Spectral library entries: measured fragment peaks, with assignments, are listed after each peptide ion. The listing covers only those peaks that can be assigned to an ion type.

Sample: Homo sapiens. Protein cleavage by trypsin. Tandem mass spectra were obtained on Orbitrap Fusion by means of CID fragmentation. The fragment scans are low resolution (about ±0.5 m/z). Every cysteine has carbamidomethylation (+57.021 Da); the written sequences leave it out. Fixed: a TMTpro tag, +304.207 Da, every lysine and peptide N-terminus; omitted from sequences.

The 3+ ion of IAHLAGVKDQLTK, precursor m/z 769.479
  418.27=49 "b1+"
  451.29=38 "y1+"
  552.35=51 "y2+"
  626.44=25 "b3+"
  700.21=57 "b8++"
  739.50=74 "b4+"
  740.55=25 "b4+ 13C"
  757.38=100 "b9++"
  763.76=33 "precursor-H2O+++"
  776.44=26 "y4-NH3+"
  784.78=59 "y9++"
  793.48=69 "y4+"
  794.50=36 "y4+ 13C"
  810.50=26 "b5+"
  821.67=40 "b10++"
  878.35=68 "b11++"
  908.44=27 "y5+"
  909.75=60 "y11++"
P(correct): 0.99

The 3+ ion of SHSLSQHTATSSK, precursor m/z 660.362
  451.28=15 "y1+"
  518.51=16 "y7++"
  538.33=19 "y2+"
  541.43=26 "b7++"
  591.76=30 "b8++"
  607.44=5 "y3-H2O+"
  616.39=4 "b3+"
  618.46=39 "b9-H2O++"
  625.46=34 "y3+"
  626.47=5 "y3+ 13C"
  627.53=26 "b9++"
  654.41=100 "precursor-H2O+++"
  669.01=16 "b10-H2O++"
  677.97=12 "b10++"
  712.54=10 "b11-H2O++"
  721.31=9 "b11++"
  726.40=35 "y4+"
  727.39=9 "y4+ 13C"
  729.35=8 "b4+"
  764.89=6 "b12++"
  797.45=35 "y5+"
  816.38=5 "b5+"
  898.54=19 "y6+"
  899.58=5 "y6+ 13C"
  944.52=11 "b6+"
  945.54=7 "b6+ 13C"
P(correct): 0.99

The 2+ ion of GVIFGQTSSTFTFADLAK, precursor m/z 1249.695
  451.35=89 "y1+"
  461.36=45 "b2+"
  522.41=56 "y2+"
  574.46=52 "b3+"
  635.49=91 "y3+"
  636.50=34 "y3+ 13C"
  721.55=56 "b4+"
  750.56=54 "y4+"
  821.50=56 "y5+"
  906.63=53 "b6+"
  968.58=60 "y6+"
  969.60=34 "y6+ 13C"
  1007.68=47 "b7+"
  1008.68=25 "b7+ 13C"
  1069.68=83 "y7+"
  1070.69=37 "y7+ 13C"
  1181.73=38 "b9+"
  1216.85=78 "y8+"
  1264.78=30 "b10-H2O+"
  1282.80=51 "b10+"
  1317.78=37 "y9+"
  1318.93=38 "y9+ 13C"
  1404.90=54 "y10+"
  1405.85=27 "y10+ 13C"
  1411.86=38 "b11-H2O+"
  1412.86=34 "b11-H2O+ 13C"
  1429.83=32 "b11+"
  1491.94=51 "y11+"
  1492.92=43 "y11+ 13C"
  1530.83=37 "b12+"
  1531.91=26 "b12+ 13C"
  1592.99=56 "y12+"
  1593.84=53 "y12+ 13C"
  1749.05=46 "b14+"
  1778.06=71 "y14+"
  1779.12=67 "y14+ 13C"
  1864.05=79 "b15+"
  1865.00=100 "b15+ 13C"
  1925.10=42 "y15+"
  1977.12=26 "b16+"
  1978.13=35 "b16+ 13C"
P(correct): 0.99